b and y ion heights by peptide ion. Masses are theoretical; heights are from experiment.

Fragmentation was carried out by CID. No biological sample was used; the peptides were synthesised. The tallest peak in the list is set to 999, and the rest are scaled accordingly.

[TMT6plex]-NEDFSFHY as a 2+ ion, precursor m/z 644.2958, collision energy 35
<peaks>
    319.140 [160] <y2+>
    344.213 [10] <b1+>
    408.172 [20] <y6++>
    466.208 [30] <y3+>
    472.693 [190] <y7++>
    473.256 [40] <b2+>
    553.759 [999] <b7++>
    588.283 [290] <b3+>
    700.309 [140] <y5+>
    735.351 [30] <b4+>
    815.336 [20] <y6+>
    822.383 [110] <b5+>
    969.452 [569] <b6+>
</peaks>

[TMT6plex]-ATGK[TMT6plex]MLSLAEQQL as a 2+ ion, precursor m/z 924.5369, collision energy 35
<peaks>
    301.207 [40] <b1+>
    388.219 [10] <y3+>
    402.255 [20] <b2+>
    459.276 [10] <b3+>
    517.262 [40] <y4+>
    530.833 [70] <b6++>
    574.349 [150] <b7++>
    588.299 [20] <y5+>
    630.891 [230] <b8++>
    666.410 [310] <b9++>
    695.402 [70] <y10++>
    701.383 [30] <y6+>
    723.913 [20] <y11++>
    730.931 [549] <b10++>
    774.437 [20] <y12++>
    788.415 [60] <y7+>
    794.960 [709] <b11++>
    816.534 [90] <b4+>
    858.990 [999] <b12++>
    901.499 [80] <y8+>
    947.575 [90] <b5+>
    1032.539 [40] <y9+>
    1060.659 [200] <b6+>
    1147.691 [120] <b7+>
    1260.775 [130] <b8+>
    1331.812 [140] <b9+>
    1389.797 [10] <y10+>
    1446.819 [20] <y11+>
    1460.855 [150] <b10+>
    1547.866 [30] <y12+>
    1588.913 [60] <b11+>
</peaks>

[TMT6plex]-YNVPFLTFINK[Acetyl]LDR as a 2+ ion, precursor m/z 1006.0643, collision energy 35
<peaks>
    393.234 [100] <b1+>
    507.276 [490] <b2+>
    606.345 [490] <b3+>
    654.869 [10] <y10++>
    687.378 [40] <y5+>
    703.398 [30] <b4+>
    800.462 [10] <y6+>
    804.953 [60] <b11++>
    850.466 [70] <b5+>
    947.531 [90] <y7+>
    963.550 [80] <b6+>
    1048.579 [110] <y8+>
    1064.598 [50] <b7+>
    1161.663 [50] <y9+>
    1211.666 [40] <b8+>
    1308.731 [60] <y10+>
    1324.750 [90] <b9+>
    1405.784 [999] <y11+>
    1504.852 [110] <y12+>
    1608.899 [20] <b11+>
    1618.895 [110] <y13+>
    1721.983 [10] <b12+>
    1837.010 [180] <b13+>
</peaks>